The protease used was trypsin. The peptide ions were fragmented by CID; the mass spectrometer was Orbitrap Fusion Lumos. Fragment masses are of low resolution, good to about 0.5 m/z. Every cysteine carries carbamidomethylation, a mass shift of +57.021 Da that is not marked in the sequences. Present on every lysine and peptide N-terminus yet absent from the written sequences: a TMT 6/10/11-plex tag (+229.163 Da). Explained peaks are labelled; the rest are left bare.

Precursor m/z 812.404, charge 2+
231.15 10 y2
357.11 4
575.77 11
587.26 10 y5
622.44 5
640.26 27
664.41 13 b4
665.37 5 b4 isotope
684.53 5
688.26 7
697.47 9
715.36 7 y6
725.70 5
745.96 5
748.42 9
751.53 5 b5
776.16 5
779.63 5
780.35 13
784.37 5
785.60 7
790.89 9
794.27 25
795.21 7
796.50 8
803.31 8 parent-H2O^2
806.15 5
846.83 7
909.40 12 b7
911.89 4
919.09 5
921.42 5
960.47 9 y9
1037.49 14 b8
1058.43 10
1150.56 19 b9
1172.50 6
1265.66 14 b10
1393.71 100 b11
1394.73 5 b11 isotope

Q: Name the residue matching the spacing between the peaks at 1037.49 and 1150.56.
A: Here the gap is 113.07, a match for leucine or isoleucine (L/I) with its residue mass of 113.08.

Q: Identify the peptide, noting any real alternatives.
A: ASYISSAQLDQPD
P(correct): 99%
Alternative assignments: -

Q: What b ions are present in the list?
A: b4, b5, b7, b8, b9, b10 and b11.